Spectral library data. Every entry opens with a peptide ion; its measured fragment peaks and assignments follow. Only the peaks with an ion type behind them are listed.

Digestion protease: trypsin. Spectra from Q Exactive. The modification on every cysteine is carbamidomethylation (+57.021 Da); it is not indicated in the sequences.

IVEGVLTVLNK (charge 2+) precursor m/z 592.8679
129.102 34 (y1-H2O)
130.086 9 (y1-NH3)
147.113 17 (y1)
173.128 3 (int. TV-CO)
185.165 100 (a2)
187.072 4 (int. EG)
187.145 4 (int. LT-CO)
197.130 3 (int. LT-H2O)
201.124 13 (int. TV)
213.160 28 (b2)
215.138 9 (int. LT)
228.134 4 (int. LN)
229.118 5 (int. VE)
244.130 4 (y2-NH3)
261.155 17 (y2)
286.141 18 (int. VEG)
314.208 3 (a3)
342.204 5 (b3)
357.214 4 (y3-NH3)
371.228 3 (a4)
374.240 15 (y3)
385.206 3 (int. VEGV)
399.223 5 (b4)
473.307 5 (y4)
574.353 8 (y5)
687.438 12 (y6)
843.530 6 (y8)
972.566 21 (y9)
Posterior probability: 99%

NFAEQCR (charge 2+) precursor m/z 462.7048
120.079 100 (Imm-F)
158.093 7 (y1-NH3)
175.119 8 (y1)
234.124 39 (a2)
335.155 9 (y2)
592.249 16 (y4)
663.289 50 (y5)
Posterior probability: 95%

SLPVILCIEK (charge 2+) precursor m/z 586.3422
102.055 13 (Imm-E)
130.086 20 (y1-NH3)
133.043 18 (Imm-C(cam))
147.113 27 (y1)
173.129 100 (a2)
183.113 13 (b2-H2O)
201.124 16 (b2)
258.145 23 (y2-H2O)
276.156 9 (y2)
310.213 28 (int. LPV)
387.207 32 (int. ILC)
389.239 16 (y3)
423.297 6 (int. LPVI)
486.284 16 (y8++)
549.272 42 (y4)
583.329 11 (int. PVILC)
662.356 45 (y5)
775.439 96 (y6)
874.503 50 (y7)
971.560 18 (y8)
Posterior probability: 99%

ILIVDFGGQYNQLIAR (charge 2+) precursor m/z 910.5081
120.081 24 (Imm-F)
136.076 2 (Imm-Y)
175.119 14 (y1)
185.165 14 (int. IV-CO)
199.181 58 (a2)
213.159 10 (int. IV)
215.103 3 (int. VD)
227.175 100 (b2)
242.151 2 (int. QL)
243.108 3 (int. NQ)
246.157 13 (y2)
328.187 11 (int. IVD)
340.259 14 (b3)
359.239 9 (y3)
472.323 2 (y4)
714.425 12 (y6)
877.487 12 (y7)
1005.539 3 (y8)
1062.565 24 (y9)
1119.587 63 (y10)
1249.641 4 (y11-NH3)
1266.662 51 (y11)
1364.666 4 (y12-NH3)
1381.681 60 (y12)
1480.752 22 (y13)
1593.820 6 (y14)
Posterior probability: 99%

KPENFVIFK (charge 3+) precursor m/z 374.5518
101.107 2 (a1)
102.056 2 (Imm-E)
120.081 100 (Imm-F)
129.103 31 (y1-H2O)
130.087 26 (y1-NH3)
147.113 38 (y1)
185.165 3 (int. VI-CO)
199.108 4 (int. PE-CO)
209.127 4 (b2-NH3)
213.160 2 (int. VI)
226.156 11 (b2)
227.103 8 (int. PE)
233.166 17 (int. IF-CO)
261.160 4 (int. IF)
276.171 5 (y2-H2O)
294.182 40 (y2)
337.188 6 (b3-H2O)
341.146 12 (int. PEN)
355.199 4 (b3)
407.267 15 (y3)
452.214 21 (b4-NH3)
469.241 10 (b4)
488.213 6 (int. PENF)
506.333 2 (y4)
588.316 6 (a5)
599.283 9 (b5-NH3)
616.310 18 (b5)
Posterior probability: 99%

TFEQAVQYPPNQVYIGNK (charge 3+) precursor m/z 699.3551
101.071 14 (Imm-Q)
120.082 32 (Imm-F)
129.103 28 (y1-H2O)
130.087 7 (y1-NH3)
136.076 100 (Imm-Y)
143.118 10 (int. AV-CO)
147.113 14 (y1)
171.113 4 (int. AV)
200.105 2 (int. QA)
212.103 5 (int. PN)
221.130 30 (a2)
228.135 6 (int. VQ)
244.129 3 (y2-NH3)
249.124 12 (b2)
261.157 3 (y2)
277.120 6 (int. FE)
292.130 2 (int. QY)
299.172 9 (int. QAV)
301.150 4 (y3-NH3)
311.138 6 (int. EQA-H2O)
318.177 13 (y3)
329.144 4 (int. EQA)
340.163 11 (int. PNQ)
378.167 5 (b3)
405.176 5 (int. FEQ)
431.261 5 (y4)
437.215 7 (int. PPNQ)
516.778 3 (y9++)
559.256 3 (b5-H2O)
577.266 7 (b5)
594.325 6 (y5)
602.295 5 (int. PNQVY)
676.328 5 (b6)
1032.553 9 (y9)
1129.590 34 (y10)
Posterior probability: 99%